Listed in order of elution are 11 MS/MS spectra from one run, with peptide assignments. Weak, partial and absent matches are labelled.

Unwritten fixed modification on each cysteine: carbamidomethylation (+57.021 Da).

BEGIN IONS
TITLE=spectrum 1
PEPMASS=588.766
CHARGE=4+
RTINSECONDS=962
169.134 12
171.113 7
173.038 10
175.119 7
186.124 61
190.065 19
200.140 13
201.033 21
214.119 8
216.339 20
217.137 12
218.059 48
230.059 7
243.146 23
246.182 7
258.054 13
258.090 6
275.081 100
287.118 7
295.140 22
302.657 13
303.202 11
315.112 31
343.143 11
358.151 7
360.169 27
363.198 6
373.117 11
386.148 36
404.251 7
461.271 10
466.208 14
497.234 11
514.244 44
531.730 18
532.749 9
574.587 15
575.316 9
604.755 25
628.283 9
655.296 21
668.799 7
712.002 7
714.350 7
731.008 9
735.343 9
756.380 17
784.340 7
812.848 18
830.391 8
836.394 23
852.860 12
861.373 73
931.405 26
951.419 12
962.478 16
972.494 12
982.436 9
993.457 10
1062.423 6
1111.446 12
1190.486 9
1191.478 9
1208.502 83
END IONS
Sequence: CGGIGGKPGCAKPCDTCNGTGVK with an M+1 precursor, probability 0.99
Theoretical neutral mass: 2350.0286 Da
Source protein: DnaJ subfamily A (EmuJ_000101800, A0A087VYQ3)
Residues the ladder does not order: G5-K7, C10-A11, V22-K23
What each peak is: internal GI at 171.113, internal GK at 186.124, a2 at 190.065, internal AK at 200.140, b2 at 218.059, internal GGK at 243.146, y2 at 246.182, internal PC at 258.090, b3 at 275.081, y3 at 303.202, internal PGC at 315.112, internal CAK at 360.169, internal PCD at 373.117, internal PGCA at 386.148, y4 at 404.251, y5 at 461.271, internal PGCAK at 514.244, y16+++ at 574.587, y6 at 575.316, y11++ at 604.755, y19+++ at 655.296, y12++ at 668.799, y21+++ at 712.002, y22+++ at 731.008, y7 at 735.343, y14++ at 784.340, y15++ at 812.848, y8 at 836.394, y16-NH3++ at 852.860, y16++ at 861.373, y9 at 951.419, y19++ at 982.436, y10 at 1111.446, y11-H2O at 1190.486, y11-NH3 at 1191.478, y11 at 1208.502

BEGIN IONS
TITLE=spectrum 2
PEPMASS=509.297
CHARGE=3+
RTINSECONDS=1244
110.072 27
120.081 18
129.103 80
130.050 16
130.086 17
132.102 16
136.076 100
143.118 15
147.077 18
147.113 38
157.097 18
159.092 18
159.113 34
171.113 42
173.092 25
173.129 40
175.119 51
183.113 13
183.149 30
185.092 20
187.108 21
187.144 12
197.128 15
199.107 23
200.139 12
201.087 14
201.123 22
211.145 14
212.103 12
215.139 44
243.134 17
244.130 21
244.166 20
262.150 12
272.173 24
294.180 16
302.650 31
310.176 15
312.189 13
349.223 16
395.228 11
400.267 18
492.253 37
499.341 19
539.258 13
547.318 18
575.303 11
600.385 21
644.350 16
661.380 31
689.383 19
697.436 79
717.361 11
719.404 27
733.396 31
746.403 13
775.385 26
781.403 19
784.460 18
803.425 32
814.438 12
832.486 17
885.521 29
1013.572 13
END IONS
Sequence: TPITVQTSPTVKPR with an M+1 precursor, probability 0.99
Theoretical neutral mass: 1523.8671 Da
Source protein: SANT DNA binding (EmuJ_000205400, A0A087W192)
Residues the ladder does not order: T1-P2, T4-V5
What each peak is: a2 at 171.113, y1 at 175.119, b2 at 199.107, y2 at 272.173, b3-H2O at 294.180, b3 at 312.189, y6++ at 349.223, b4-H2O at 395.228, y3 at 400.267, y4 at 499.341, y5 at 600.385, y6 at 697.436, y7 at 784.460, y8 at 885.521, y9 at 1013.572

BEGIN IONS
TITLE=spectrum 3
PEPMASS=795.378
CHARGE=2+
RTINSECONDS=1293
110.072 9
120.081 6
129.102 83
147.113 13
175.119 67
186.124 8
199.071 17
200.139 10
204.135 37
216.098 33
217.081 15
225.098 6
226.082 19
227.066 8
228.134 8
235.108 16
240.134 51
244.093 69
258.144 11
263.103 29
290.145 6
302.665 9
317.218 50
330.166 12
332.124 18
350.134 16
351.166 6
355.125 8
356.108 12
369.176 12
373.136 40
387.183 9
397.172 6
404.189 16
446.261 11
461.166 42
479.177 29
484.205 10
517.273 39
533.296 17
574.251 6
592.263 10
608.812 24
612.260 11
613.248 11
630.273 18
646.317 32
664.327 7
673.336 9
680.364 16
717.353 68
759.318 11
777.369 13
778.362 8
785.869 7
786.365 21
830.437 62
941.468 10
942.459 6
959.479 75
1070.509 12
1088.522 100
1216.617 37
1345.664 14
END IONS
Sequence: NEEKEELAELNDR with an M+1 precursor, probability 0.99
Theoretical neutral mass: 1587.7376 Da
Source protein: Lamin dm0 (EmuJ_000973500, A0A068YB74)
Residues the ladder does not order: N1-E2
What each peak is: y1 at 175.119, internal LN-CO at 200.139, a2 at 216.098, b2-H2O at 226.082, b2-NH3 at 227.066, internal LN at 228.134, internal EK-H2O at 240.134, b2 at 244.093, internal EK at 258.144, y2 at 290.145, b3-H2O at 355.125, b3-NH3 at 356.108, b3 at 373.136, y3 at 404.189, b4-NH3 at 484.205, y4 at 517.273, y10++ at 608.812, b5-H2O at 612.260, b5-NH3 at 613.248, b5 at 630.273, y5 at 646.317, y11-H2O++ at 664.327, y11++ at 673.336, y6 at 717.353, b6 at 759.318, prec-H2O++ at 785.869, prec-NH3++ at 786.365, y7 at 830.437, y8-H2O at 941.468, y8-NH3 at 942.459, y8 at 959.479, y9-H2O at 1070.509, y9 at 1088.522, y10 at 1216.617, y11 at 1345.664

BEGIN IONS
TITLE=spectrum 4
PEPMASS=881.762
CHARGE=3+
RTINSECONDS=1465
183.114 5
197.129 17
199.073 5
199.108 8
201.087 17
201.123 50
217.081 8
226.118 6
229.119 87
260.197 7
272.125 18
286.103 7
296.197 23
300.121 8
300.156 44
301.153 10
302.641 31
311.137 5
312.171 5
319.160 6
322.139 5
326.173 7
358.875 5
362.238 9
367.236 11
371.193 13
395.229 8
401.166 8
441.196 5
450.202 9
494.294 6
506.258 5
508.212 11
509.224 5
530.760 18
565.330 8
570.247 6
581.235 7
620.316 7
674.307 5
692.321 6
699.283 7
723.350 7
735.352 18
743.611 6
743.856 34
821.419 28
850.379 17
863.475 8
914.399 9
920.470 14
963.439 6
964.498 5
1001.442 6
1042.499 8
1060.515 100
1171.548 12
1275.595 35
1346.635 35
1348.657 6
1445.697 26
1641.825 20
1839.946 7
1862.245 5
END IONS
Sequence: VEAAESSEPTPVVASQPIDDEESKK with an M+1 precursor, probability 0.99
Theoretical neutral mass: 2641.2607 Da
Residues the ladder does not order: V1-E2, E5-S7, P9-T10, P11-V12, S15-Q16, P17-I18, S23-K25
What each peak is: internal PV at 197.129, internal ES-H2O at 199.073, internal PT at 199.108, internal EA at 201.087, a2 at 201.123, internal ES at 217.081, internal QP at 226.118, b2 at 229.119, internal EAA at 272.125, internal PVV at 296.197, b3 at 300.156, internal PID at 326.173, y3 at 362.238, internal PVVA at 367.236, b4 at 371.193, internal PTPV at 395.229, internal EAAE at 401.166, internal PIDD at 441.196, internal PTPVV at 494.294, y9++ at 530.760, internal PTPVVA at 565.330, y5 at 620.316, b7 at 674.307, internal PIDDEE at 699.283, y13++ at 723.350, y6 at 735.352, y15++ at 821.419, y7 at 850.379, y17++ at 920.470, b10 at 1001.442, y9-H2O at 1042.499, y9 at 1060.515, y10-NH3 at 1171.548, y11 at 1275.595, y12 at 1346.635, y13 at 1445.697, y15 at 1641.825, y17 at 1839.946

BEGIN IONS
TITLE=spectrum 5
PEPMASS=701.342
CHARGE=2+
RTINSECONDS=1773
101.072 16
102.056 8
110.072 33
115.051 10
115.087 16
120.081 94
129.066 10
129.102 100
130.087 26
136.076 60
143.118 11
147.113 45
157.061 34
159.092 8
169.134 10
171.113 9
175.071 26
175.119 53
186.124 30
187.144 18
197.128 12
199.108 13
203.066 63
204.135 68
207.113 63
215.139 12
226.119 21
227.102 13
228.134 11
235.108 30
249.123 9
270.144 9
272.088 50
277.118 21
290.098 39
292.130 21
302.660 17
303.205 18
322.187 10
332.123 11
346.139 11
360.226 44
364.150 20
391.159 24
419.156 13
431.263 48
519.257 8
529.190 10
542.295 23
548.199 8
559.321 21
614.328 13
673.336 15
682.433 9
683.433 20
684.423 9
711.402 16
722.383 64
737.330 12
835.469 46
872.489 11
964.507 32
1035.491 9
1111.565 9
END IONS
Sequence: SDSFELYQAGVGK with an M+1 precursor, probability 0.99
Theoretical neutral mass: 1399.6620 Da
Source protein: Annexin (EmuJ_000243700, A0A087W1L5)
Residues the ladder does not order: S1-D2
What each peak is: imm(Q) at 101.072, imm(E) at 102.056, imm(F) at 120.081, internal AG at 129.066, y1-H2O at 129.102, y1-NH3 at 130.087, imm(Y) at 136.076, y1 at 147.113, a2 at 175.071, y2-H2O at 186.124, b2 at 203.066, y2 at 204.135, internal SF-CO at 207.113, internal AGV at 228.134, internal SF at 235.108, internal FE-CO at 249.123, b3-H2O at 272.088, internal FE at 277.118, b3 at 290.098, internal YQ at 292.130, y3 at 303.205, internal SFE-H2O at 346.139, y4 at 360.226, internal SFE at 364.150, b4-H2O at 419.156, y5 at 431.263, y6-NH3 at 542.295, b5-H2O at 548.199, y6 at 559.321, y7 at 722.383, y8 at 835.469, y9 at 964.507

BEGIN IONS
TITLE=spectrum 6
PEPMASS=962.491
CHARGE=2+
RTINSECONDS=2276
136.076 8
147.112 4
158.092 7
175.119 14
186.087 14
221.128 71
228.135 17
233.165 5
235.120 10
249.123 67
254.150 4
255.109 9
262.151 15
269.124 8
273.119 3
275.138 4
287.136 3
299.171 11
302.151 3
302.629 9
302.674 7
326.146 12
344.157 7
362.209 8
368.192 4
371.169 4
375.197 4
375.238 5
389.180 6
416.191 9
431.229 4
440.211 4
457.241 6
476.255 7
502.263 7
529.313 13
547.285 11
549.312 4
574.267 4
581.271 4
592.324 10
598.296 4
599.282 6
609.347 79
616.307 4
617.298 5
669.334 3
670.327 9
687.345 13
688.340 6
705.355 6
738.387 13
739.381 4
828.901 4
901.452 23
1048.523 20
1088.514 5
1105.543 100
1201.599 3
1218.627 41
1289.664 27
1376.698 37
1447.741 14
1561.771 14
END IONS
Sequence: TFINASAIGFYEPHLSR with an M+1 precursor, probability 0.99
Theoretical neutral mass: 1921.9686 Da
Source protein: Epimerase family protein sdr39u1 (EmuJ_000708500, A0A068Y435)
Residues the ladder does not order: T1-F2, P13-H14
What each peak is: imm(Y) at 136.076, y1-NH3 at 158.092, y1 at 175.119, internal NA at 186.087, a2 at 221.128, internal IN at 228.135, internal PH at 235.120, b2 at 249.123, internal NAS-H2O at 255.109, y2 at 262.151, internal NAS at 273.119, internal INA at 299.171, internal NASA at 344.157, b3 at 362.209, y3 at 375.238, b4 at 476.255, b5 at 547.285, y5-NH3 at 592.324, y5 at 609.347, b6-H2O at 616.307, b6-NH3 at 617.298, b7-H2O at 687.345, b7 at 705.355, y6 at 738.387, y7 at 901.452, y8 at 1048.523, y9-NH3 at 1088.514, y9 at 1105.543, y10-NH3 at 1201.599, y10 at 1218.627, y11 at 1289.664, y12 at 1376.698, y13 at 1447.741, y14 at 1561.771

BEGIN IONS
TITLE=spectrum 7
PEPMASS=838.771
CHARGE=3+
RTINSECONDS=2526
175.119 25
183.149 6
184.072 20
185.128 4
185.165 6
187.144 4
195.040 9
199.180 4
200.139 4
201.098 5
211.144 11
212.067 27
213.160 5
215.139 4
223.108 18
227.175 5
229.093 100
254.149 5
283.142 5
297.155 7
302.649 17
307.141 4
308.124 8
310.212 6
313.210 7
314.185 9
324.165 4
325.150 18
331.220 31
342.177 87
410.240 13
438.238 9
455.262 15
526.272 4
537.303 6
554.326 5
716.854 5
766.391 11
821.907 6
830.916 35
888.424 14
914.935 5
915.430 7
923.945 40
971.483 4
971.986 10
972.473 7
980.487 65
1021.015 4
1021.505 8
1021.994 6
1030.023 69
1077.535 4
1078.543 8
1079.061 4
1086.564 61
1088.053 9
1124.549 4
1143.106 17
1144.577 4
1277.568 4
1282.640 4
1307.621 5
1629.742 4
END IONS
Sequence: NNLLVLADEVYQHNIYAPDRR with an M+1 precursor, probability 0.99
Theoretical neutral mass: 2512.2823 Da
Source protein: alanine transaminase (EmuJ_000475400, A0A068Y5S3)
Residues the ladder does not order: Y11-D19
What each peak is: y1 at 175.119, internal LA at 185.128, internal LV-CO at 185.165, internal LL-CO at 199.180, a2 at 201.098, b2-NH3 at 212.067, internal LV at 213.160, internal LL at 227.175, b2 at 229.093, y2-H2O at 313.210, a3 at 314.185, b3-H2O at 324.165, b3-NH3 at 325.150, y2 at 331.220, b3 at 342.177, b4-NH3 at 438.238, b4 at 455.262, y4-NH3 at 526.272, b5-NH3 at 537.303, b5 at 554.326, y11++ at 716.854, y12++ at 766.391, y13-H2O++ at 821.907, y13++ at 830.916, y14++ at 888.424, y15-H2O++ at 914.935, y15-NH3++ at 915.430, y15++ at 923.945, y16-H2O++ at 971.483, y16-H2O++ M+1 at 971.986, y16++ at 980.487, y17-H2O++ at 1021.015, y17-NH3++ at 1021.505, y17++ at 1030.023, y18++ at 1086.564, y19++ at 1143.106

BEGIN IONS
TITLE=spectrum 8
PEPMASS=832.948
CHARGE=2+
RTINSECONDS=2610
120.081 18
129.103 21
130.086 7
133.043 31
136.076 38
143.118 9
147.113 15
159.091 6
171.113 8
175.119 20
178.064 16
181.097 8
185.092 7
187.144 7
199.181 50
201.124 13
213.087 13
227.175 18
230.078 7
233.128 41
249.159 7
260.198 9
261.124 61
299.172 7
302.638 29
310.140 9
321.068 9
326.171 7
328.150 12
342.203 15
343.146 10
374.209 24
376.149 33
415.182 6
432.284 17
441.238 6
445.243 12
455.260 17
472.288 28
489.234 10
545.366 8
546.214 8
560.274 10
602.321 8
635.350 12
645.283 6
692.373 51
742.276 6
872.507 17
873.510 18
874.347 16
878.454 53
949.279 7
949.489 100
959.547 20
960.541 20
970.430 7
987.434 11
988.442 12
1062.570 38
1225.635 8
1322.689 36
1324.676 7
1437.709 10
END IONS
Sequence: LIDPYIAWGYPSLR with an M+1 precursor, probability 0.99
Theoretical neutral mass: 1662.8770 Da
Source protein: Large ribosomal subunit protein uL30 (EmuJ_001122900, A0A068YJL4)
Residues the ladder does not order: P11-L13
What each peak is: imm(Y) at 136.076, imm(W) at 159.091, y1 at 175.119, internal PS at 185.092, a2 at 199.181, internal SL at 201.124, internal DP at 213.087, b2 at 227.175, internal PY-CO at 233.128, internal PY at 261.124, internal IDP at 326.171, b3 at 342.203, internal PYI at 374.209, internal DPY at 376.149, internal PYIA at 445.243, y4-NH3 at 455.260, y4 at 472.288, internal IDPY at 489.234, b5 at 602.321, y5 at 635.350, y6 at 692.373, y7 at 878.454, y8 at 949.489, y9 at 1062.570, y10 at 1225.635, y11 at 1322.689, y12 at 1437.709

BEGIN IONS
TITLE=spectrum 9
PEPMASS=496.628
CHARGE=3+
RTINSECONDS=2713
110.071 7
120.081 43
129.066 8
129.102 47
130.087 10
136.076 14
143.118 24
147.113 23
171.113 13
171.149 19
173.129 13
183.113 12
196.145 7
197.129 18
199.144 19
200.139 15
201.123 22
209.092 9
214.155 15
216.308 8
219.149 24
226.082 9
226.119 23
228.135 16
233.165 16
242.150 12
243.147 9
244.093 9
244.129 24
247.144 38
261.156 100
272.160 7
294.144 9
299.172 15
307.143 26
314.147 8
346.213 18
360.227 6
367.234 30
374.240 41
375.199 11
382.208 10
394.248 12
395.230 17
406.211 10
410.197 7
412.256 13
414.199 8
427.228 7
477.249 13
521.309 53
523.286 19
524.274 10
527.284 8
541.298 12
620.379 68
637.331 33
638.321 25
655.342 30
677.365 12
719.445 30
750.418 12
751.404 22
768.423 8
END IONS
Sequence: QIGIENIVVFINK with an M+1 precursor, probability 0.99
Theoretical neutral mass: 1485.8555 Da
Source protein: Elongation factor Tu (EmuJ_000102600, A0A087VY79)
Residues the ladder does not order: Q1-I2
What each peak is: imm(F) at 120.081, y1-H2O at 129.102, y1-NH3 at 130.087, internal IG-CO at 143.118, y1 at 147.113, internal IG at 171.113, internal VV-CO at 171.149, internal VV at 199.144, internal NI-CO at 200.139, a2 at 214.155, internal VF-CO at 219.149, internal EN-H2O at 226.082, internal NI at 228.135, b2 at 242.150, y2-H2O at 243.147, internal EN at 244.093, y2-NH3 at 244.129, internal VF at 247.144, y2 at 261.156, b3 at 299.172, internal VVF at 346.213, y6++ at 360.227, y3 at 374.240, b4-H2O at 394.248, b4-NH3 at 395.230, b4 at 412.256, internal GIEN at 414.199, y4 at 521.309, b5-H2O at 523.286, b5-NH3 at 524.274, b5 at 541.298, y5 at 620.379, b6-H2O at 637.331, b6-NH3 at 638.321, b6 at 655.342, y6 at 719.445, b7-H2O at 750.418, b7-NH3 at 751.404, b7 at 768.423

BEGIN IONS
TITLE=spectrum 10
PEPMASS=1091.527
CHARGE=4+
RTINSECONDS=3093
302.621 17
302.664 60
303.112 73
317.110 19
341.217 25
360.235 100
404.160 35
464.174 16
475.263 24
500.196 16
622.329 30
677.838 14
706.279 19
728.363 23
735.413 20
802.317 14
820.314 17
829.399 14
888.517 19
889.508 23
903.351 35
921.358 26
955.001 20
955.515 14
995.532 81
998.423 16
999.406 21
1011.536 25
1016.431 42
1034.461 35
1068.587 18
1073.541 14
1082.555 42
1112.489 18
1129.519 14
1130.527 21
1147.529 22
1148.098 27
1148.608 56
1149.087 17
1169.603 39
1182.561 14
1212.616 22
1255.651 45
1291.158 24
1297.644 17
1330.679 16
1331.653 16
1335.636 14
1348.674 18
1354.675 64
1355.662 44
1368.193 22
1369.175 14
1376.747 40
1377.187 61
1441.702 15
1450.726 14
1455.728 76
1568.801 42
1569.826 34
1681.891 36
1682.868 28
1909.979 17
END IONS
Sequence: NGMTGETETLIDSNFGN[Deamidated]ASQCLLNLLLTGQSSPYLFDGKR, probability 0.50 / NGMTGETETLIDSNFGNASQCLLN[Deamidated]LLLTGQSSPYLFDGKR, probability 0.30
What each peak is for the first candidate: y5-H2O++ at 302.664, b3 at 303.112, internal DSN at 317.110, internal LLN at 341.217, y3 at 360.235, b4 at 404.160, internal DSNF at 464.174, y4 at 475.263, y5 at 622.329, y12++ at 677.838, y13++ at 728.363, y6 at 735.413, b8-H2O at 802.317, b8 at 820.314, b9-H2O at 903.351, b9 at 921.358, y17++ at 955.001, y8 at 995.532, y18++ at 1011.536, b10-H2O at 1016.431, b10 at 1034.461, y9 at 1082.555, b11-H2O at 1129.519, b11 at 1147.529, y20++ at 1148.098, y20++ M+1 at 1148.608, y10 at 1169.603, y22++ at 1255.651, y23++ at 1291.158, y11 at 1297.644, y24++ at 1348.674, y12 at 1354.675, y25-H2O++ at 1368.193, y25++ at 1377.187, y26-H2O++ at 1441.702, y26++ at 1450.726, y13 at 1455.728, y14 at 1568.801, y15 at 1681.891

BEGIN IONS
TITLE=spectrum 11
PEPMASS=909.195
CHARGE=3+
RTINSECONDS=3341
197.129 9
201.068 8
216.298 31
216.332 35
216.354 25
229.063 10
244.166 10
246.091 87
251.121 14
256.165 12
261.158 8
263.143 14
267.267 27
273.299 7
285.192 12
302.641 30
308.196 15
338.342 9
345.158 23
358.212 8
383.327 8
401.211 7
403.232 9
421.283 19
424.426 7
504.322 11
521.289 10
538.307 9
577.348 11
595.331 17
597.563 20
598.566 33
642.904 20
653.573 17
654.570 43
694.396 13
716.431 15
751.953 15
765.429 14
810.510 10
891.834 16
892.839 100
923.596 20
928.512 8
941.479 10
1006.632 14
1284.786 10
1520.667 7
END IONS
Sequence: MNVPPIIYLLITFLFALAVGKFML with an M+1 precursor, probability 0.90
Theoretical neutral mass: 2723.5562 Da
Source protein: Vesicle associated membrane protein vamp (EmuJ_001122200, A0A068YJK7)
Residues the ladder does not order: M1-N2, P4-I7, L9-A18, K21-F22, M23-L24
What each peak is: b2-NH3 at 229.063, b2 at 246.091, internal ALA at 256.165, y2 at 263.143, internal VGK at 285.192, internal PPI at 308.196, b3 at 345.158, internal FALA at 403.232, internal PPII at 421.283, y4-NH3 at 521.289, y4 at 538.307, y5 at 595.331, y6 at 694.396, b7 at 765.429, b8 at 928.512

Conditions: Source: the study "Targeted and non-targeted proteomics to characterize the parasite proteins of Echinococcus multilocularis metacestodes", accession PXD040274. organism=Echinococcus multilocularis. Sample conditions: material: metacestode vesicle tissue; method: nanoLC C18, Q Exactive, data-dependent label-free. Proteolysis: trypsin. Fragmentation used: HCD.